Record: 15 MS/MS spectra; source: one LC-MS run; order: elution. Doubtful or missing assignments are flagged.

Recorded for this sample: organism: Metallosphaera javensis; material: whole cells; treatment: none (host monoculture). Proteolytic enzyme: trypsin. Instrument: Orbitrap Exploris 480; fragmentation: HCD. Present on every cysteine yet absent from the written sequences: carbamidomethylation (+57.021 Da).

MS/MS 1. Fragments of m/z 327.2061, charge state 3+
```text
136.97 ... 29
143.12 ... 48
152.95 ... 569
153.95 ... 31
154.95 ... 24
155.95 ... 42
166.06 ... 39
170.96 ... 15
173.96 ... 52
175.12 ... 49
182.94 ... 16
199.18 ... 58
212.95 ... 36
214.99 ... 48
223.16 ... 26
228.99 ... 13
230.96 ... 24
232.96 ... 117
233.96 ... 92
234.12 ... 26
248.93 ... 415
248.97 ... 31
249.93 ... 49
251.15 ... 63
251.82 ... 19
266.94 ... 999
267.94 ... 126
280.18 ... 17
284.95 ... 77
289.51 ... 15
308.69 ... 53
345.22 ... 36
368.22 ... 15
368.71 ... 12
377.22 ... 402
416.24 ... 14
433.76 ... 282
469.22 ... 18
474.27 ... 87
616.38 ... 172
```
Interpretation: ILHK[+14.0157]EGIR, 90%
Formula: C44H78N14O11
Explained intensity: 28%
Backbone bonds with an ion: 6 of 7
Precursor neutral mass: 978.596 Da
Explained peaks: 175.12 [y1], 199.18 [a2], 251.82 [y6³⁺], 289.51 [y7³⁺], 308.69 [y5²⁺], 345.22 [y3], 368.22 [y6-H2O²⁺], 377.22 [y6²⁺], 433.76 [y7²⁺], 474.27 [y4], 616.38 [y5]

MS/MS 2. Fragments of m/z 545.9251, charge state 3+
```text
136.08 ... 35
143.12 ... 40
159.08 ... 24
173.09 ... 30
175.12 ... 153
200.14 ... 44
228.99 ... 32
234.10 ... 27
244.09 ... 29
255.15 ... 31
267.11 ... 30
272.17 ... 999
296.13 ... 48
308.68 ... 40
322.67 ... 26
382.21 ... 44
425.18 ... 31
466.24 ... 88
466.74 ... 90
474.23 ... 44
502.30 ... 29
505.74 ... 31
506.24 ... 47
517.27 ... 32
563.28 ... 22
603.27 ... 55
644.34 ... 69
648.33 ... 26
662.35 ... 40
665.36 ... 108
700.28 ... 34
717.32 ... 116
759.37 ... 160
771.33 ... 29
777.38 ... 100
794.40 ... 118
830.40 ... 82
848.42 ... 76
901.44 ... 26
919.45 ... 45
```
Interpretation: EAGK[+14.0157]YVDAANESDPR, 65%; or E[+14.0157]AGKYVDAANESDPR, 20%
These differ only in where the modification sits.
Precursor neutral mass: 1634.753 Da
Explained peaks, assuming the first: 136.08 [immonium Y], 173.09 [a2], 175.12 [y1], 200.14 [internal-GK[+14.0157]], 244.09 [internal-NE], 255.15 [y2-NH3], 272.17 [y2], 322.67 [b6-H2O²⁺], 382.21 [b4-H2O], 474.23 [y4], 563.28 [b5], 603.27 [y5], 644.34 [b6-H2O], 662.35 [b6], 700.28 [y6-NH3], 717.32 [y6], 759.37 [b7-H2O], 771.33 [y7-NH3], 777.38 [b7], 830.40 [b8-H2O], 848.42 [b8], 901.44 [b9-H2O], 919.45 [b9]

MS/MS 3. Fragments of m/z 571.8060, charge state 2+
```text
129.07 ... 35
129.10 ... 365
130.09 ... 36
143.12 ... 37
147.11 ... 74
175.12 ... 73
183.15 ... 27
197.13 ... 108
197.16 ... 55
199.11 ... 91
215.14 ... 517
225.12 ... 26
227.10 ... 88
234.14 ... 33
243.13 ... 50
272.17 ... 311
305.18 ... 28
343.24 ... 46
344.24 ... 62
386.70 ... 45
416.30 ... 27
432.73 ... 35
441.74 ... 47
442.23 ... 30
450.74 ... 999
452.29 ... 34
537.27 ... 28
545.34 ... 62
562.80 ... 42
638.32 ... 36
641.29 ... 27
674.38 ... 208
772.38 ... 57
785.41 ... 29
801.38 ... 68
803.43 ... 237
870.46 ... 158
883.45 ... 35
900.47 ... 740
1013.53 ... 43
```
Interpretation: EIPEEER[+14.0157]VK, 80%; or EIPEEE[+14.0157]RVK, 5%
These differ only in where the modification sits.
Precursor neutral mass: 1141.597 Da
Explained peaks, assuming the first: 129.10 [y1-H2O], 130.09 [y1-NH3], 147.11 [y1], 199.11 [internal-PE-CO], 215.14 [a2], 225.12 [b2-H2O], 227.10 [internal-PE], 243.13 [b2], 416.30 [y3], 441.74 [y7-H2O²⁺], 442.23 [y7-NH3²⁺], 450.74 [y7²⁺], 545.34 [y4], 562.80 [p-H2O²⁺], 674.38 [y5], 785.41 [y6-H2O], 803.43 [y6], 883.45 [y7-NH3], 900.47 [y7]

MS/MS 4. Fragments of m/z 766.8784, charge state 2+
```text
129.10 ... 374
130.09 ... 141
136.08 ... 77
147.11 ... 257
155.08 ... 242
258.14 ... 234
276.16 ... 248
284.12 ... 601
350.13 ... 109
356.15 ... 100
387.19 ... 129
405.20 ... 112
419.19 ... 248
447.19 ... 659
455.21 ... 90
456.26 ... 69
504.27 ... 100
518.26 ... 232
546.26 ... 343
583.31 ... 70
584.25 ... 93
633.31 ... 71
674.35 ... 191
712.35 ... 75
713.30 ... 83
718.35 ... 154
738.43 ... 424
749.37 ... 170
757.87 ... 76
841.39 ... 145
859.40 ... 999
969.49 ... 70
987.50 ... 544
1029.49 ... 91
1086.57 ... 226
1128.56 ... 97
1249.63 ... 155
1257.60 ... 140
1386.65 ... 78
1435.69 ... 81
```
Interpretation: PGEYVKPEEVEEK, 99%
Formula: C68H105N15O25
Explained intensity: 90%
Backbone bonds with an ion: 11 of 12
Precursor neutral mass: 1531.742 Da
Explained peaks: 129.10 [y1-H2O], 130.09 [y1-NH3], 136.08 [immonium Y], 147.11 [y1], 155.08 [b2], 258.14 [y2-H2O], 276.16 [y2], 284.12 [b3], 350.13 [internal-GEY], 356.15 [internal-PEE], 387.19 [y3-H2O], 405.20 [y3], 419.19 [a4], 447.19 [b4], 455.21 [internal-PEEV], 504.27 [y4], 518.26 [a5], 546.26 [b5], 584.25 [internal-PEEVE], 633.31 [y5], 674.35 [b6], 713.30 [internal-PEEVEE], 718.35 [y12²⁺], 757.87 [p-H2O²⁺], 841.39 [y7-H2O], 859.40 [y7], 969.49 [y8-H2O], 987.50 [y8], 1029.49 [b9], 1086.57 [y9], 1128.56 [b10], 1249.63 [y10], 1257.60 [b11], 1386.65 [b12], 1435.69 [y12]

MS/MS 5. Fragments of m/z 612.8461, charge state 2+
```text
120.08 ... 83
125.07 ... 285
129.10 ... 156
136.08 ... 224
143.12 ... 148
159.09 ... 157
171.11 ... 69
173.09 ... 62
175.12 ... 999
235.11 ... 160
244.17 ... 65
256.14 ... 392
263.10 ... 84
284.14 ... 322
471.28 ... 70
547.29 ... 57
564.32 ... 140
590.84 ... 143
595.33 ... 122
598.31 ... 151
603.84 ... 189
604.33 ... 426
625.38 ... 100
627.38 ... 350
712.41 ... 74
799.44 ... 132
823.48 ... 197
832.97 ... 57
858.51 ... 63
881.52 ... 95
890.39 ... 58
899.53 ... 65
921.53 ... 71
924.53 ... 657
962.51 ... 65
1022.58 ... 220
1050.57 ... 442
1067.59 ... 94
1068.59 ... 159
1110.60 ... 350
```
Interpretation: PWTGRPLLER, 99%
Formula: C56H89N17O14
Explained intensity: 66%
Backbone bonds with an ion: 5 of 9
Precursor neutral mass: 1223.678 Da
Explained peaks: 159.09 [immonium W], 175.12 [y1], 256.14 [a2], 284.14 [b2], 471.28 [y8²⁺], 564.32 [y9²⁺], 598.31 [b5], 603.84 [p-H2O²⁺], 604.33 [p-NH3²⁺], 627.38 [y5], 823.48 [y7-NH3], 921.53 [b8], 924.53 [y8-NH3], 1022.58 [a9], 1050.57 [b9], 1110.60 [y9-NH3]

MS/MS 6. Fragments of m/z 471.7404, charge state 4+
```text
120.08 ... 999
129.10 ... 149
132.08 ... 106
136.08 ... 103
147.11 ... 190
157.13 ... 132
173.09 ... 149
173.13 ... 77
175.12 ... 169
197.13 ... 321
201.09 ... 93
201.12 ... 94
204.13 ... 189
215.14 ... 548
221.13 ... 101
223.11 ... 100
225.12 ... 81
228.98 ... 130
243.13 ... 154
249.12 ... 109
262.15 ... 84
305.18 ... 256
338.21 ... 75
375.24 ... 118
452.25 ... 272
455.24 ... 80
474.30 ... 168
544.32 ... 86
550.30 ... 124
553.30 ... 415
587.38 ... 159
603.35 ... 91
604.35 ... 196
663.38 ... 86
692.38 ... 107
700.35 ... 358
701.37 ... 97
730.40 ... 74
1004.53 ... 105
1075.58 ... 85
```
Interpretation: IAEGETAHAFGHLDFIR, 85%
Formula: C85H126N24O25
Explained intensity: 24%
Backbone bonds with an ion: 5 of 16
Precursor neutral mass: 1882.932 Da
Explained peaks: 120.08 [immonium F], 157.13 [a2], 175.12 [y1], 550.30 [y4], 663.38 [y5], 1004.53 [y8], 1075.58 [y9]

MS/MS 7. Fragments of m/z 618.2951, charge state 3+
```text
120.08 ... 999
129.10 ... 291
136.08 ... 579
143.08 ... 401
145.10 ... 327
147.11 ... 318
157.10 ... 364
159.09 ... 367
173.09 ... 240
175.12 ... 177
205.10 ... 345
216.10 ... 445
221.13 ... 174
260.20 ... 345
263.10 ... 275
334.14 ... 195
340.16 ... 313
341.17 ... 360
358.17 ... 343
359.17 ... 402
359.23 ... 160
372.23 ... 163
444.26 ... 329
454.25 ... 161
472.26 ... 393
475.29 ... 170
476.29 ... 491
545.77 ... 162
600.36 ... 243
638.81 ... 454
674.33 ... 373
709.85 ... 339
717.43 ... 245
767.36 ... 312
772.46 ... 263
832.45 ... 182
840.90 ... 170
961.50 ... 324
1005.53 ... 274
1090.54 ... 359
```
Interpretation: ATFDAAWEEDTK[+14.0157]ELGR, 65%; or ATFDAAWEEDTKE[+14.0157]LGR, 20%
These differ only in where the modification sits.
Precursor neutral mass: 1851.863 Da
Explained peaks, assuming the first: 120.08 [immonium F], 145.10 [a2], 159.09 [immonium W], 173.09 [b2], 175.12 [y1], 334.14 [internal-FDA], 545.77 [y9²⁺], 638.81 [y10²⁺], 674.33 [y11²⁺], 709.85 [y12²⁺], 717.43 [y6], 767.36 [y13²⁺], 832.45 [y7], 840.90 [y14²⁺], 961.50 [y8], 1090.54 [y9]

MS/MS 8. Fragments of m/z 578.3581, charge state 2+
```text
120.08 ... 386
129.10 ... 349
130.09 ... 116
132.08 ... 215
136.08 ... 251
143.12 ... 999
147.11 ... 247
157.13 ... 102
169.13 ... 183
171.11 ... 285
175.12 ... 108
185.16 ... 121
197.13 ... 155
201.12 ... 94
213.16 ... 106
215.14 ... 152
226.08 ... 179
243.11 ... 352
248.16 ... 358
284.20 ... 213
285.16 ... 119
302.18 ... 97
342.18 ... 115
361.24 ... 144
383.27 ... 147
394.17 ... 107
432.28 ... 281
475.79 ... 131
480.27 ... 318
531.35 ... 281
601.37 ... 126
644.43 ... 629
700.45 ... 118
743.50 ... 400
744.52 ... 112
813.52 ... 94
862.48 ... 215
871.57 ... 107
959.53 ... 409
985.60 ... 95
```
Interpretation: GLNQVIVAITK, 99%
Formula: C52H94N14O15
Explained intensity: 64%
Backbone bonds with an ion: 9 of 10
Precursor neutral mass: 1154.702 Da
Explained peaks: 129.10 [y1-H2O], 130.09 [y1-NH3], 143.12 [a2], 147.11 [y1], 171.11 [b2], 185.16 [internal-VI-CO], 197.13 [internal-IT-H2O], 213.16 [internal-VI], 215.14 [internal-IT], 243.11 [internal-NQ], 248.16 [y2], 284.20 [internal-IVA], 285.16 [b3], 342.18 [internal-NQV], 361.24 [y3], 383.27 [internal-VIVA], 432.28 [y4], 531.35 [y5], 644.43 [y6], 743.50 [y7], 871.57 [y8], 985.60 [y9]

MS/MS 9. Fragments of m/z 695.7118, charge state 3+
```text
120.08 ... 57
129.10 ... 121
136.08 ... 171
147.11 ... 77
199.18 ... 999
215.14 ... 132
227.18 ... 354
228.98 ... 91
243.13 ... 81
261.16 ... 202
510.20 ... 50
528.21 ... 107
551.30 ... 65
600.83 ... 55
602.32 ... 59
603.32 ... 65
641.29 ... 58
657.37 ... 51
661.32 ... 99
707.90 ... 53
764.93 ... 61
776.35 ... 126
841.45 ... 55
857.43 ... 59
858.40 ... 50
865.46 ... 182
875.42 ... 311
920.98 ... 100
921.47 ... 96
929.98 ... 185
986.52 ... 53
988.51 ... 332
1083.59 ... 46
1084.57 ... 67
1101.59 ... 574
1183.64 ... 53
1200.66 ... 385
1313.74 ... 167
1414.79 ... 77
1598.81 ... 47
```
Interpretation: no confident match
Precursor neutral mass: 2084.114 Da

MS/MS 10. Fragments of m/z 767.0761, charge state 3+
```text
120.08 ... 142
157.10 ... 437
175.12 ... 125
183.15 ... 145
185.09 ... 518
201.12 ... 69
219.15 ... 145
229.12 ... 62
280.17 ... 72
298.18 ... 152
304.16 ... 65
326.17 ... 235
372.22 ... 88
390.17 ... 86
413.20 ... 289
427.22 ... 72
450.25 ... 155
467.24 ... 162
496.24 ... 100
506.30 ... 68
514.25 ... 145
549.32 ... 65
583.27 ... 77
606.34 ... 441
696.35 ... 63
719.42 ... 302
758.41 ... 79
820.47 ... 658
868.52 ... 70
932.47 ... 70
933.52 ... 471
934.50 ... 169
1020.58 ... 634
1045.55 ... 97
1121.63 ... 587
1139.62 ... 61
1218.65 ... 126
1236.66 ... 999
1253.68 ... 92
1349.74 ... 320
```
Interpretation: EVNEVLK[+14.0157]ELANIPQDSPVYK, 20%; or EVNE[+14.0157]VLKELANIPQDSPVYK, 10%; or EVNEVLKE[+14.0157]LANIPQDSPVYK, 5%
These differ only in where the modification sits.
Precursor neutral mass: 2298.206 Da
Explained peaks, assuming the first: 201.12 [a2], 229.12 [b2], 467.24 [y8²⁺], 506.30 [y4], 1121.63 [b10-H2O], 1139.62 [b10], 1236.66 [b11-NH3], 1253.68 [b11], 1349.74 [b12-NH3]

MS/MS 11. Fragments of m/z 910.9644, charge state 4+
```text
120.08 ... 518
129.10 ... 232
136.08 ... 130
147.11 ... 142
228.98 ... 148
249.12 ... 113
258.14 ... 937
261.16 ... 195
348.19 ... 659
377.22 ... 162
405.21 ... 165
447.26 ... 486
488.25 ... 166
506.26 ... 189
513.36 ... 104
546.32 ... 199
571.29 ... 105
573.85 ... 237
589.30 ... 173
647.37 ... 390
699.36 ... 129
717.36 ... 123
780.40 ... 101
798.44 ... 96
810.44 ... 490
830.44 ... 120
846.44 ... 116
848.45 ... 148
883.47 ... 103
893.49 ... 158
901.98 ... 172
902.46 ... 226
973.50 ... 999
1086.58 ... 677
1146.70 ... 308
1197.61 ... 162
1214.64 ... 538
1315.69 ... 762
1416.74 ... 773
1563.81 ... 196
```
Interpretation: no reliable match
Precursor neutral mass: 3639.828 Da

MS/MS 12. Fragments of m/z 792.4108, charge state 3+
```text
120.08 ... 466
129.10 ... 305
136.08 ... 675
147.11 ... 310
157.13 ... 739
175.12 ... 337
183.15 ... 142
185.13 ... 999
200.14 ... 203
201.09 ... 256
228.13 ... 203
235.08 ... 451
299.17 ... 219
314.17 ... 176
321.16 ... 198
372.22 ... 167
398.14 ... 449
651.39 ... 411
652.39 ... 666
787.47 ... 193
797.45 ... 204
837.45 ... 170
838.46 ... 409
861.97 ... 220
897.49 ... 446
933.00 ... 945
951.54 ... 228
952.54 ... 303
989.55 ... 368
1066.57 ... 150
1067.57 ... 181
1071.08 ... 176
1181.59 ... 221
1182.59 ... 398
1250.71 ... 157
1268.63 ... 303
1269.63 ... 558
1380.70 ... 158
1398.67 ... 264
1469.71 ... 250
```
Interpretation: M[+15.9949]SYIAAELTESAYK[+14.0157]GSIEILR, 35%
Precursor neutral mass: 2374.211 Da
Explained peaks: 136.08 [immonium Y], 175.12 [y1], 235.08 [b2], 314.17 [internal-AEL], 398.14 [b3], 787.47 [y7], 797.45 [y14²⁺], 861.97 [y15²⁺], 897.49 [y16²⁺], 933.00 [y17²⁺], 989.55 [y18²⁺], 1071.08 [y19²⁺], 1250.71 [y11]

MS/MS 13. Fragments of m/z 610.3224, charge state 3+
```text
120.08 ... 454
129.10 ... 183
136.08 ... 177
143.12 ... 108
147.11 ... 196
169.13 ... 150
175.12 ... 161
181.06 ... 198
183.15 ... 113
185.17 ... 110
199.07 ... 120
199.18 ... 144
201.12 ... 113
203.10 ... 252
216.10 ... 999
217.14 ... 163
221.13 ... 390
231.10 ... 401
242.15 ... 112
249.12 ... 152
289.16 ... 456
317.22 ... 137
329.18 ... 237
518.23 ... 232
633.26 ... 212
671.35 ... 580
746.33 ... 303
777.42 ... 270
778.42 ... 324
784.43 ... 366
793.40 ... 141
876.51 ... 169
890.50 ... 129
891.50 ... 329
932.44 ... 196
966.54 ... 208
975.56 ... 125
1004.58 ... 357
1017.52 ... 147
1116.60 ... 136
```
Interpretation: RNALSEILSVLN[+0.9840]NDNR, 95%
Formula: C75H129N25O28
Explained intensity: 25%
Backbone bonds with an ion: 7 of 15
Precursor neutral mass: 1827.945 Da
Explained peaks: 175.12 [y1], 289.16 [y2], 518.23 [y4], 633.26 [y5], 671.35 [b6], 784.43 [b7], 932.44 [y8], 966.54 [b9-H2O]

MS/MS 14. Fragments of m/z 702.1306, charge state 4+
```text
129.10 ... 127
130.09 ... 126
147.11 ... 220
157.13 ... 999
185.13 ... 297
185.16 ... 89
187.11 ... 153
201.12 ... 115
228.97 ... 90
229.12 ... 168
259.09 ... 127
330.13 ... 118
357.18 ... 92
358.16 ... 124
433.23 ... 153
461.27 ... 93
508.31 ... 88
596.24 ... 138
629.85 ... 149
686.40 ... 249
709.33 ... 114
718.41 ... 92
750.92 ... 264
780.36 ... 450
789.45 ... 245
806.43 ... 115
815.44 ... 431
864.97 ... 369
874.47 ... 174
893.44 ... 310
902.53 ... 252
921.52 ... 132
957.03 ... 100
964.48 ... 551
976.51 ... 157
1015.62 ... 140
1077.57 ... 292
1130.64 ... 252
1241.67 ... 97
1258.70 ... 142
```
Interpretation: AINTDHQIAIVEELQDIIAK[+14.0157]DNSIK, 55%; or AINTDHQIAIVEELQDIIAKD[+14.0157]NSIK, 35%
These differ only in where the modification sits.
Precursor neutral mass: 2804.493 Da
Explained peaks, assuming the first: 129.10 [y1-H2O], 130.09 [y1-NH3], 147.11 [y1], 157.13 [a2], 185.13 [b2], 201.12 [internal-SI], 229.12 [internal-VE], 259.09 [internal-EE], 357.18 [internal-LQD], 358.16 [internal-VEE], 461.27 [y4], 508.31 [y9²⁺], 629.85 [y11²⁺], 686.40 [y12²⁺], 718.41 [y6], 750.92 [y13²⁺], 780.36 [b7], 789.45 [y7], 806.43 [y14-H2O²⁺], 815.44 [y14²⁺], 864.97 [y15²⁺], 874.47 [y23³⁺], 893.44 [b8], 902.53 [y8], 921.52 [y16²⁺], 957.03 [y17²⁺], 964.48 [b9], 1015.62 [y9], 1077.57 [b10], 1130.64 [y10], 1241.67 [y11-NH3], 1258.70 [y11]

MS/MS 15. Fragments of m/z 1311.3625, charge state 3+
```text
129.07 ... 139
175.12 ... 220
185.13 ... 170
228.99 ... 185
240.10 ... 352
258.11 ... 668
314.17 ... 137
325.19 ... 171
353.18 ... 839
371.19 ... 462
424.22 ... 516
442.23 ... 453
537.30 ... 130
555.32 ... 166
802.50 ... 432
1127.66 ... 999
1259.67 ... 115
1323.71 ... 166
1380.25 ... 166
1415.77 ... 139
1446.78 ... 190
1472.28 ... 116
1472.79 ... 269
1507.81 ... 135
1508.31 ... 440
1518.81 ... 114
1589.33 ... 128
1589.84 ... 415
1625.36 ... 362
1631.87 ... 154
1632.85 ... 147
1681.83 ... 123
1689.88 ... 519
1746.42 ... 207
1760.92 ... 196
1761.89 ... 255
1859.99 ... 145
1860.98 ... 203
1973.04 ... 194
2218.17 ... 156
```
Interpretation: EQLAIEAYANALESLVMILVENAGFDPIDQLMK[+14.0157]LR, 35%
Precursor neutral mass: 3931.066 Da
Explained peaks: 129.07 [internal-AG], 175.12 [y1], 185.13 [internal-LA], 240.10 [b2-H2O], 258.11 [b2], 314.17 [internal-AIE], 353.18 [b3-H2O], 371.19 [b3], 424.22 [b4-H2O], 442.23 [b4], 537.30 [b5-H2O], 555.32 [b5], 802.50 [y6], 1127.66 [y9], 1446.78 [y12], 1472.28 [y26²⁺], 1472.79 [y26²⁺ M+1], 1507.81 [y27²⁺], 1508.31 [y27²⁺ M+1], 1589.33 [y28²⁺], 1589.84 [y28²⁺ M+1], 1631.87 [y14], 1760.92 [y15], 1859.99 [y16], 1860.98 [y16 M+1], 1973.04 [y17]